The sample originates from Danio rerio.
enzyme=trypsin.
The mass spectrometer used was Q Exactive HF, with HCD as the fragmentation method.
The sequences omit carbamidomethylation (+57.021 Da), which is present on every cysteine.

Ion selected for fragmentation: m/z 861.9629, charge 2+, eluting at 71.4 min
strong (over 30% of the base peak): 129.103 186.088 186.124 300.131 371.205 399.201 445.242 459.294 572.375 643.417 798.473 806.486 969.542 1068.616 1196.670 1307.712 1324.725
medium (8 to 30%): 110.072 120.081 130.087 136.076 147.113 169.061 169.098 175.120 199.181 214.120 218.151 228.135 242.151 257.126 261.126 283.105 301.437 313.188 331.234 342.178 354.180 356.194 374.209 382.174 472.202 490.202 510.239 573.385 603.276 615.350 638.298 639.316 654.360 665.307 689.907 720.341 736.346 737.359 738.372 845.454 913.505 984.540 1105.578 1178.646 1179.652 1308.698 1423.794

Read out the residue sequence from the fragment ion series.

Precursor m/z 861.9629 at 2+ works out to 1721.911 Da neutral mass.

y series, read from the C-terminus, beginning at water plus a proton (19.018):
y1 147.113: +128.095 = K
y2 218.151: +71.038 = A
y3 331.234: +113.083 = L/I
y? 459.294: +128.060 = maybe Q, or A + G; order not shown
y? 572.375: +113.081 = L/I
y? 643.417: +71.042 = A
y? 806.486: +163.069 = Y
y? 969.542: +163.056 = Y
y? 1068.616: +99.074 = V
y? 1196.670: +128.054 = Q
y? 1324.725: +128.055 = Q
y? 1423.794: +99.069 = V
Delta (MH+ - last y): 299.12 = a stretch that the mass alone does not identify

b fragments, read from the N-terminus, starting with one proton (1.007):
b2 186.088: +185.081 = maybe A + N, or G + Q; order not shown
b3 300.131: +114.043 = N
b4 399.201: +99.070 = V

Reading, N- to C-terminus: [gap 185.081]NVQQVYYAL[gap 128.060]LAK (unresolved stretches are given as masses). Leu and Ile weigh the same, so both are written L.

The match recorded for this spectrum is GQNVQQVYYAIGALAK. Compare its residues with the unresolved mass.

- GQ: calculated 185.080, observed 185.081
- GA: calculated 128.059, observed 128.060
Whole peptide: calculated 1721.910 Da, measured 1721.911.

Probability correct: 0.99
Peaks accounted for: 129.103 y1-18; 130.087 y1-17; 136.076 immonium Y; 147.113 y1; 169.061 b2-17; 186.088 b2; 186.124 internal NV-28; 214.120 internal NV; 218.151 y2; 228.135 internal VQ; 242.151 internal AIG; 257.126 internal QQ; 283.105 b3-17; 300.131 b3; 313.188 internal AIGA; 331.234 y3; 342.178 internal QNV; 356.194 internal VQQ; 371.205 a4; 382.174 b4-17; 399.201 b4; 459.294 y5; 510.239 b5-17; 572.375 y6; 638.298 b6-17; 643.417 y7; 654.360 y12-17^2; 737.359 b7-17; 806.486 y8; 969.542 y9; 1068.616 y10; 1179.652 y11-17; 1196.670 y11; 1307.712 y12-17; 1324.725 y12; 1423.794 y13